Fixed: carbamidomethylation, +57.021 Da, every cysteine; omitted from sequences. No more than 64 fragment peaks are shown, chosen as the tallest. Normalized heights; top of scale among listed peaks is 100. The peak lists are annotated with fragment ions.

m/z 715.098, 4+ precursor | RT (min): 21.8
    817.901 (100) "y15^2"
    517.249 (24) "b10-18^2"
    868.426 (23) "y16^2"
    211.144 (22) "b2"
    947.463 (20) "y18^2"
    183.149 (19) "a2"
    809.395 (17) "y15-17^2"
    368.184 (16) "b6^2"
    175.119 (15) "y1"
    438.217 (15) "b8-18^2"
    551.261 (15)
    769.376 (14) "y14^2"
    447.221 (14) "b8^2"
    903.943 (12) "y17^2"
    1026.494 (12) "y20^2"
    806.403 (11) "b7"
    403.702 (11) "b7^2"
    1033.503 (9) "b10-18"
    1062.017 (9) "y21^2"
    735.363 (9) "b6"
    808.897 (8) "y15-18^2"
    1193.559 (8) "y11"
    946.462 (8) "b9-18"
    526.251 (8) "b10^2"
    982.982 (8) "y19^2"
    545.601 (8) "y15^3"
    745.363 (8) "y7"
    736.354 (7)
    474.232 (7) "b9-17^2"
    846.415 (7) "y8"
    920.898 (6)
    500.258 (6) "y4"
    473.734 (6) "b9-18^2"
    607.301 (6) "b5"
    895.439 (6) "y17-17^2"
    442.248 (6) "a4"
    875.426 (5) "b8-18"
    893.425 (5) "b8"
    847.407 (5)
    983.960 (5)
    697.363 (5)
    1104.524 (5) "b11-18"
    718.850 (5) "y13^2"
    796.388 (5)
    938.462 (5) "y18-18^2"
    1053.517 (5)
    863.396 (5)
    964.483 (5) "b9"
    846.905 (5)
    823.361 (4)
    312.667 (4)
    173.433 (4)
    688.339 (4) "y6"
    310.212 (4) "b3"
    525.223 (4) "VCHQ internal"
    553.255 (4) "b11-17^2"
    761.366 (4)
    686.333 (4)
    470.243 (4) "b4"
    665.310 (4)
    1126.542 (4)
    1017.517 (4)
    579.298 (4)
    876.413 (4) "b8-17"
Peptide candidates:
- (+26.02)-LAVCHQASASATPTSRPYSTGSTSTHR: fairly confident
Modifications: an acetaldehyde adduct on the N-terminus
Calculated mass: 2856.3573 Da
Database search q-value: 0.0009
Organism: Mus musculus
Order not shown by the fragments: L1-A2, S15-R16, P17-S19, S22-T23, S24-H26

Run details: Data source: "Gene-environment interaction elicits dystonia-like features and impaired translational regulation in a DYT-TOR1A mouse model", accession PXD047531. Taxon: Mus musculus. Conditions of this sample: material: cerebral cortex; treatment: naive (no nerve injury); fraction: 5. The peptides come from proteins digested with trypsin. For these measurements the instrument was Orbitrap Fusion and fragmentation was done by HCD.